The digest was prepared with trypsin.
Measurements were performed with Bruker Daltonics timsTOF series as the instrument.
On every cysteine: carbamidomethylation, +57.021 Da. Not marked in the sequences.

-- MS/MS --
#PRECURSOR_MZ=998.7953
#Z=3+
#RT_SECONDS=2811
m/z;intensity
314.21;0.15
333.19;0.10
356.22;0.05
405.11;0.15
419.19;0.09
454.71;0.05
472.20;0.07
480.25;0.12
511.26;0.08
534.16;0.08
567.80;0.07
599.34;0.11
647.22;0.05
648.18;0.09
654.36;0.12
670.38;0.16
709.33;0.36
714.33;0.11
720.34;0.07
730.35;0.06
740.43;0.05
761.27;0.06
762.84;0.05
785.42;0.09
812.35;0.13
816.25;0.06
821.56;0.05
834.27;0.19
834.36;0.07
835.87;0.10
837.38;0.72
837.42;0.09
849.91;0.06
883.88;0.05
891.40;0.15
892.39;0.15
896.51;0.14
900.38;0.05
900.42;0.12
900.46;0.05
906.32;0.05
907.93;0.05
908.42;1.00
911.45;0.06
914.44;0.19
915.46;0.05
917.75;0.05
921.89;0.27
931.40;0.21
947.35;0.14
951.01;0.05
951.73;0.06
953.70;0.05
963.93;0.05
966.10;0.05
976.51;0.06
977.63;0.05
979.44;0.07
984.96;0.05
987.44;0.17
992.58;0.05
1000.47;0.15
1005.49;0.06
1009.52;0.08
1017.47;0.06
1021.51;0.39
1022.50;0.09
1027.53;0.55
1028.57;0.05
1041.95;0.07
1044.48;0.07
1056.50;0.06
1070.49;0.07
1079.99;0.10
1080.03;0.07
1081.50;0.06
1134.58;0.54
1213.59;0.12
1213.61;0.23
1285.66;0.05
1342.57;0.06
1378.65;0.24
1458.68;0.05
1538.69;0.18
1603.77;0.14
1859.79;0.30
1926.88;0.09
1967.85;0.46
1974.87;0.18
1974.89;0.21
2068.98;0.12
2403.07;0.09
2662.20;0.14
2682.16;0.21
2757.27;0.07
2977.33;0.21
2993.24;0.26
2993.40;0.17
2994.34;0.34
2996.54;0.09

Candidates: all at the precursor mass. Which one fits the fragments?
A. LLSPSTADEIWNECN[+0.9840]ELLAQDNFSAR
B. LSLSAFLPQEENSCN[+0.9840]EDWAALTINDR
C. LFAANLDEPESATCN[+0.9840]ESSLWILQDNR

Option A. How many b and y ions does each candidate match? 24 for A, 1 for B and 0 for C.

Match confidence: good, 95%
Annotated peaks: 314.21 is b_3, 333.19 is y_3, 356.22 is internal ELL, 405.11 is internal ECN[+0.9840], 419.19 is y_7 2+, 454.71 is y_8 2+, 472.20 is internal PSTAD, 480.25 is y_4, 511.26 is y_9 2+, 567.80 is y_10 2+, 599.34 is b_6, 670.38 is b_7, 709.33 is y_6, 785.42 is b_8, 834.36 is y_14 2+, 837.38 is y_7, 891.40 is y_15 2+, 908.42 is y_8, 914.44 is b_9, 1009.52 is b_10-H2O, 1021.51 is y_9, 1027.53 is b_10, 1134.58 is y_10, 1213.61 is b_11, 1378.65 is y_12, 1538.69 is y_13, 1967.85 is y_16, 2068.98 is b_18-H2O, 2662.20 is b_23